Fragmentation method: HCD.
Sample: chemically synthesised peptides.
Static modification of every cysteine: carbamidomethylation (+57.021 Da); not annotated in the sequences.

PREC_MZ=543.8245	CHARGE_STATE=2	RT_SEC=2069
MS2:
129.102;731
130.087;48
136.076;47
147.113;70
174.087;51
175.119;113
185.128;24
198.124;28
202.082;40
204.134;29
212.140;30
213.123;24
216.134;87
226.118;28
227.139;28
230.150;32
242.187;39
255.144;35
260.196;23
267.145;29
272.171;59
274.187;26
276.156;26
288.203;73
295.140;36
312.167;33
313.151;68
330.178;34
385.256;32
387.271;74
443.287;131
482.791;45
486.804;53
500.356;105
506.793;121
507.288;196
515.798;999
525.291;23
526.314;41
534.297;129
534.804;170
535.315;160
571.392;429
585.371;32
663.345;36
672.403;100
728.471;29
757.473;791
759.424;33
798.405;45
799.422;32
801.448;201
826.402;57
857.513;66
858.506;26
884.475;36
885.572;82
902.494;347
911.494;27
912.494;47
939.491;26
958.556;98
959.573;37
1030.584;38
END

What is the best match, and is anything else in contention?
  NSKWAILVR | very high, 99%

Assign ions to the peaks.
174.087 is a2, 175.119 is y1, 202.082 is b2, 274.187 is y2, 312.167 is b3-18, 313.151 is b3-17, 330.178 is b3, 387.271 is y3, 443.287 is y7^2, 486.804 is y8^2, 500.356 is y4, 535.315 is precursor-17^2, 571.392 is y5, 757.473 is y6, 885.572 is y7

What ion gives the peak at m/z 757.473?
The ion observed at m/z 757.473 is y6. It represents the last 6 residues (WAILVR), charge 1+.

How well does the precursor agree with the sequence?
By calculation the m/z is 543.8246, which means an error of -0.1 ppm.

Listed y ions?
y1, y2, y3, y4, y5, y6, y7 and y8.